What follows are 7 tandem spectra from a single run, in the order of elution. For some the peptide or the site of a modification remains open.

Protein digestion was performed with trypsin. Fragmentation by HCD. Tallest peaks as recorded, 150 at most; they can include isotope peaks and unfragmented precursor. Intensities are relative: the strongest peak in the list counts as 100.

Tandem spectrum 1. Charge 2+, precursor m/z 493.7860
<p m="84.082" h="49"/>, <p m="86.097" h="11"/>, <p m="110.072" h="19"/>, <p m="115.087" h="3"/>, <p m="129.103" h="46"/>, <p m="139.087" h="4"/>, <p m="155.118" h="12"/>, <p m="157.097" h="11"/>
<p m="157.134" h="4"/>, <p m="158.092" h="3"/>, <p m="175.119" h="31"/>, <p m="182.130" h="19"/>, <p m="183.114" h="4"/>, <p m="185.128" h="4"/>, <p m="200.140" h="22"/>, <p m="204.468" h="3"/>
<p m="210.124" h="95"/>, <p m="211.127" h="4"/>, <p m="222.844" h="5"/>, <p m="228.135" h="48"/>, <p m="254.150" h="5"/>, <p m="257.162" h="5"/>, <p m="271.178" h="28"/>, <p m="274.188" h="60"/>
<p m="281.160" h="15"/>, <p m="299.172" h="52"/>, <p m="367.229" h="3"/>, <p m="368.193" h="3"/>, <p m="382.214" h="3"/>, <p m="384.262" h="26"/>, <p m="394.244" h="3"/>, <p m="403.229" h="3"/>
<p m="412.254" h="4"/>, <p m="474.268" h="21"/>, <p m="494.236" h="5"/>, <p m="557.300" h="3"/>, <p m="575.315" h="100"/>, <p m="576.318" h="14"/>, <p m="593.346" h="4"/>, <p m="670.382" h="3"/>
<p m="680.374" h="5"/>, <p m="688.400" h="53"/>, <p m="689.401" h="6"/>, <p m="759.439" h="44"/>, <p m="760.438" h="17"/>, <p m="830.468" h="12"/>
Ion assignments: imm K-NH3 at 84.08, imm L/I at 86.10, a1 at 129.10, b1 at 157.10, int AI-CO at 157.13, y1-NH3 at 158.09, y1 at 175.12, int AI at 185.13, a2 at 200.14, b2-H2O at 210.12, b2-H2O+i at 211.13, b2 at 228.14, y2-NH3 at 257.16, a3 at 271.18, y2 at 274.19, b3-H2O at 281.16, b3 at 299.17, a4 at 384.26, b4-H2O at 394.24, y3 at 403.23, b4 at 412.25, y4 at 474.27, y5-H2O at 557.30, y5 at 575.32, y5+i at 576.32, y6 at 688.40, y6+i at 689.40, y7 at 759.44, y7+i at 760.44, y8 at 830.47
Interpretation: [Formyl]-KAAITAEVR (85%)

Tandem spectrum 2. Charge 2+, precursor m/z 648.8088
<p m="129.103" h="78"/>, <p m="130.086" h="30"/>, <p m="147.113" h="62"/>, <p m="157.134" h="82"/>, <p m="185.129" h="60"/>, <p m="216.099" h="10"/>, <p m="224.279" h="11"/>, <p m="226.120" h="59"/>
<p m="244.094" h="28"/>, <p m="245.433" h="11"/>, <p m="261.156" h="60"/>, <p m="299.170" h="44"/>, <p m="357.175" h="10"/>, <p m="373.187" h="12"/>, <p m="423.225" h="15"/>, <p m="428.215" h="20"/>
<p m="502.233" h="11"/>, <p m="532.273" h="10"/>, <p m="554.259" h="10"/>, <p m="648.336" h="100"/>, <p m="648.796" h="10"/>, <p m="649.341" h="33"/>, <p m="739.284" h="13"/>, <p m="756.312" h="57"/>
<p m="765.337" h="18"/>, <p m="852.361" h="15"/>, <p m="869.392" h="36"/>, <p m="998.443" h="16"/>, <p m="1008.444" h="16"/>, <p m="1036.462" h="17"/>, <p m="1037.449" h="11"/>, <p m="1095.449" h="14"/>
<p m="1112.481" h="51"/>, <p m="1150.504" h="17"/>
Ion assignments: y1-H2O at 129.10, y1-NH3 at 130.09, y1 at 147.11, a2 at 157.13, b2 at 185.13, int NE-CO at 216.10, int NE at 244.09, y2 at 261.16, b3 at 299.17, int NEL at 357.18, b4 at 428.22, y7-NH3 at 739.28, y7 at 756.31, y8-NH3 at 852.36, y8 at 869.39, y9 at 998.44, b10 at 1036.46, y10-NH3 at 1095.45, y10 at 1112.48, b11 at 1150.50
Interpretation: LANELTDAADNK plus a sodium ion in place of a proton (+21.982 Da), site not determined (90%)

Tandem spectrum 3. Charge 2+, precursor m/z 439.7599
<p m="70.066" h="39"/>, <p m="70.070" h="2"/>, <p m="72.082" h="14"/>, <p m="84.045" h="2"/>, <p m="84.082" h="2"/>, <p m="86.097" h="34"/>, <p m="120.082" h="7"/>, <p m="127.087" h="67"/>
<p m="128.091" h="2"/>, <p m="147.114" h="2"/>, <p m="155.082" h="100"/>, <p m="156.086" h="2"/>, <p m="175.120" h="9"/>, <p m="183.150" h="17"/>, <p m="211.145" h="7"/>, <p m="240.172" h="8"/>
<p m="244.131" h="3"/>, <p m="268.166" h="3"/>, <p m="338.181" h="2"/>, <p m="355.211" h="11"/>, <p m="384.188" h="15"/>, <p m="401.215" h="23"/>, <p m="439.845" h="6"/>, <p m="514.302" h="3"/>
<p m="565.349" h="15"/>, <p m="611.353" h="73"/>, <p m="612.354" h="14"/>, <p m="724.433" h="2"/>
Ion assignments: imm P at 70.07, imm L/I at 86.10, a2 at 127.09, a2+i at 128.09, b2 at 155.08, b2+i at 156.09, y1 at 175.12, int PI-CO at 183.15, int PI at 211.15, a3 at 240.17, b3 at 268.17, y3-NH3 at 384.19, y3 at 401.22, y4 at 514.30, y5 at 611.35, y5+i at 612.35, y6 at 724.43
Interpretation: GPIPLPT[Formyl]R (90%)

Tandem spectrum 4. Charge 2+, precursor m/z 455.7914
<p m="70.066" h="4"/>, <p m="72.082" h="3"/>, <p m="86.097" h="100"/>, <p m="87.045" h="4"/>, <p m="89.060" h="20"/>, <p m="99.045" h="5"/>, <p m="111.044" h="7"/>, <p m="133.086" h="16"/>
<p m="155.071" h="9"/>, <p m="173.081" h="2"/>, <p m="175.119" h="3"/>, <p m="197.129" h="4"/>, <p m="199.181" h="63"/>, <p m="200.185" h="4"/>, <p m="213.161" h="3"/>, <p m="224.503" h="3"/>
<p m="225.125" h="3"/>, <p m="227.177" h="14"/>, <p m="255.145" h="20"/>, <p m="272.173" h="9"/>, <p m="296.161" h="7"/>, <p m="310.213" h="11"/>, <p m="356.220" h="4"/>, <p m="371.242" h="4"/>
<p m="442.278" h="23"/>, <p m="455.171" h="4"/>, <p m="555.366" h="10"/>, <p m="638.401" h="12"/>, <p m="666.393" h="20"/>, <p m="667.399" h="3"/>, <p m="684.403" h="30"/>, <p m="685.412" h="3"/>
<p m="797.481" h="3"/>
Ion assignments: imm P at 70.07, imm V at 72.08, imm L/I at 86.10, y1 at 175.12, int VP at 197.13, a2 at 199.18, a2+i at 200.19, b2 at 227.18, y2-NH3 at 255.15, y2 at 272.17, b3 at 356.22, y3 at 371.24, y4 at 442.28, y5 at 555.37, y6-H2O at 666.39, y6-H2O+i at 667.40, y6 at 684.40, y6+i at 685.41, y7 at 797.48
Interpretation: LIT[Formyl]IAVPR (90%)

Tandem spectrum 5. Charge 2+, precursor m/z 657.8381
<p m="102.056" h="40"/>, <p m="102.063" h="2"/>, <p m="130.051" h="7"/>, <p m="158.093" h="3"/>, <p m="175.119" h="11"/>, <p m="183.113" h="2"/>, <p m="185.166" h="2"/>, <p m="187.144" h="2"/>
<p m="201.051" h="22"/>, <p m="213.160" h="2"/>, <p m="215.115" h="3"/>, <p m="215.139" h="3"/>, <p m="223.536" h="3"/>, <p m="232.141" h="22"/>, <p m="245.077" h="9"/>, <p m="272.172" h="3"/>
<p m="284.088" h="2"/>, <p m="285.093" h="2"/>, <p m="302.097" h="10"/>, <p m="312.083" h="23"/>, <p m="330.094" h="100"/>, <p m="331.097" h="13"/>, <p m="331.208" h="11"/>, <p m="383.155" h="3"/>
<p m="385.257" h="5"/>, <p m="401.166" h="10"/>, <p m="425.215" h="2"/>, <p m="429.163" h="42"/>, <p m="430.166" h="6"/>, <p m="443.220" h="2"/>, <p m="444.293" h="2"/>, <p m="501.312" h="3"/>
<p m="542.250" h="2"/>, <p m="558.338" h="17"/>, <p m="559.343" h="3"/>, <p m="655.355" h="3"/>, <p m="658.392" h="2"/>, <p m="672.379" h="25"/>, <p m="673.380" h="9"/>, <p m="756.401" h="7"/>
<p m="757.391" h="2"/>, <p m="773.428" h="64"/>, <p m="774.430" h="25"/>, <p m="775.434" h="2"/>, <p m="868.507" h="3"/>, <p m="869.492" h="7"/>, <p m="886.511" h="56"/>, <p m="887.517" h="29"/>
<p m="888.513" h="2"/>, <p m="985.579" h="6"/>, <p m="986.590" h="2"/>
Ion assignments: imm E at 102.06, y1-NH3 at 158.09, y1 at 175.12, int VL-CO at 185.17, int LT-CO at 187.14, b2 at 201.05, int VL at 213.16, y2-NH3 at 215.12, int LT at 215.14, y2 at 232.14, int DE at 245.08, a3 at 302.10, b3-H2O at 312.08, b3 at 330.09, b3+i at 331.10, y3 at 331.21, a4 at 401.17, b4 at 429.16, b4+i at 430.17, y4 at 444.29, y5 at 501.31, b5 at 542.25, y6 at 558.34, y6+i at 559.34, y7-NH3 at 655.36, y7 at 672.38, y7+i at 673.38, y8-NH3 at 756.40, y8 at 773.43, y8+i at 774.43, y8+2i at 775.43, y9-H2O at 868.51, y9-NH3 at 869.49, y9 at 886.51, y9+i at 887.52, y9+2i at 888.51, y10 at 985.58, y10+i at 986.59
Interpretation: [Formyl]-GDEVLTNGGLVGR (85%)

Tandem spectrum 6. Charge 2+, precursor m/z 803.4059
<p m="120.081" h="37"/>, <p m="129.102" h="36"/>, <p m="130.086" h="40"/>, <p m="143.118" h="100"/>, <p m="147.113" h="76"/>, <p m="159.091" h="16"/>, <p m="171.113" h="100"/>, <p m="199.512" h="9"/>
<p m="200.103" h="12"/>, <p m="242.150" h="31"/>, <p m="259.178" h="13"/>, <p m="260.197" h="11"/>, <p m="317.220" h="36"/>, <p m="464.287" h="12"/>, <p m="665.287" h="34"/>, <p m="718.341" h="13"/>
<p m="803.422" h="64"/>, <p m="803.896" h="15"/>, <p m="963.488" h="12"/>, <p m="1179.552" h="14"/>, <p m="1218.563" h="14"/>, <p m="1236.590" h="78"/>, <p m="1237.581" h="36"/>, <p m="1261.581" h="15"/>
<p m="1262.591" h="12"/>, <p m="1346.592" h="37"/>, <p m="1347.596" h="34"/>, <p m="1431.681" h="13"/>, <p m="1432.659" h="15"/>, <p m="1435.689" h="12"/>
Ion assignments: imm F at 120.08, y1-H2O at 129.10, y1-NH3 at 130.09, a2 at 143.12, y1 at 147.11, b2 at 171.11, int AQ at 200.10, b3 at 242.15, y2 at 260.20, y3 at 317.22, y4 at 464.29, b7 at 665.29, y14(2+) at 718.34, y11 at 1179.55, y12-H2O at 1218.56, y12 at 1236.59, b14 at 1346.59, b14+i at 1347.60, y14 at 1435.69
Interpretation: GLAQGTDVSFGSFGLK with a sodium ion in place of a proton (+21.982 Da); the site is not settled (90%)

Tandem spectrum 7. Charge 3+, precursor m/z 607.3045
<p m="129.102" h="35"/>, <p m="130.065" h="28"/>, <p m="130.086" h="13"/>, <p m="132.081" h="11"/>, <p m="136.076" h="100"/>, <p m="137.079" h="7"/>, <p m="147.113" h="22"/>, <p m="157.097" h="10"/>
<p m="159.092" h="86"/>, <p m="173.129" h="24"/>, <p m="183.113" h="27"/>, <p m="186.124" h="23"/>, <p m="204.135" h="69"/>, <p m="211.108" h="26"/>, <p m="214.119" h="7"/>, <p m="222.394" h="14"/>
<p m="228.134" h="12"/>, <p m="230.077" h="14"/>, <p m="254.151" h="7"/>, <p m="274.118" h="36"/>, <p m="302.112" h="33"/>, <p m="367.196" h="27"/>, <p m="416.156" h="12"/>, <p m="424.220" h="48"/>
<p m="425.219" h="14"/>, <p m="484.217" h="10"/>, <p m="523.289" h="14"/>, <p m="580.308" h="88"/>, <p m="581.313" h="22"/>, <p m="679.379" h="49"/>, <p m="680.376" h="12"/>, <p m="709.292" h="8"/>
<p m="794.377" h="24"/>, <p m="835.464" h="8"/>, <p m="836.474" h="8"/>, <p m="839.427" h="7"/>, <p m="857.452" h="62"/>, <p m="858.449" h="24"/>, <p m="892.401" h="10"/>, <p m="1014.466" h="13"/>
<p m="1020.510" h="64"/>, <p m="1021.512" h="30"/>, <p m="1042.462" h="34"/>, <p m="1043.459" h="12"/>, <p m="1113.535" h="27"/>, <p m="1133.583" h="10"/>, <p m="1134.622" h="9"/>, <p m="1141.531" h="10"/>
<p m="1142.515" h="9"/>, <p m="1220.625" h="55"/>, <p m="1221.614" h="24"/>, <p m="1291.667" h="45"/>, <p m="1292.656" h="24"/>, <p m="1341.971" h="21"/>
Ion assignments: none made
Interpretation: unassigned